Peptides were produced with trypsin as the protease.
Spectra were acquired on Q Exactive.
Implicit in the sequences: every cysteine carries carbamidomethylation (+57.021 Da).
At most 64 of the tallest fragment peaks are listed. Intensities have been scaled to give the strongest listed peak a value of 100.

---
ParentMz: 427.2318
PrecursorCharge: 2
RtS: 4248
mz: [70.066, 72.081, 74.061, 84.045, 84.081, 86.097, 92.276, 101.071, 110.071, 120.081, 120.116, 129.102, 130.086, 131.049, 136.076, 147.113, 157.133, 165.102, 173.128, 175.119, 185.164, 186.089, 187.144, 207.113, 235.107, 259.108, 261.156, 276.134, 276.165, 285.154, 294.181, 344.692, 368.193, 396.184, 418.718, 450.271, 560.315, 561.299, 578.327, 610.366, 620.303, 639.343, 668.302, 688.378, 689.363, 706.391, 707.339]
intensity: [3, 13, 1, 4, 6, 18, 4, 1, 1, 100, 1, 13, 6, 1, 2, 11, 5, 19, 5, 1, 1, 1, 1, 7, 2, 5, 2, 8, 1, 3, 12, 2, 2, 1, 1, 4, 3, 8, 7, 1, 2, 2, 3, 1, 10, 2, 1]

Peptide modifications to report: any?
No, none to report.

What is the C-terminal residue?
Lysine [K].

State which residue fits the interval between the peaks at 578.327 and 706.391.
Here the gap is 128.064, a match for glutamine (Q) with its residue mass of 128.059.

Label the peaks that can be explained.
147.11: y1
294.18: y2
450.27: y4
578.33: y5
706.39: y6
276.13: b2
129.10: y1-H2O
130.09: y1-NH3
561.30: y5-NH3
689.36: y6-NH3
259.11: b2-NH3
418.72: precursor-NH3(2+)
186.09: internal QG
285.15: internal QGV
72.08: imm(V)
84.05: imm(Q-NH3)
84.08: imm(K-NH3)
101.07: imm(Q)
120.08: imm(F)

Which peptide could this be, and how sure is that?
FQQGVFK, confident, 99%

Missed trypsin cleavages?
Zero missed sites.

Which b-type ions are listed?
b2.

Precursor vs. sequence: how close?
The m/z should be 427.2320 in theory, so the error is -0.4 ppm.

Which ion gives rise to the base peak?
The annotation at m/z 120.081 is imm(F), which stands for the immonium ion of phenylalanine.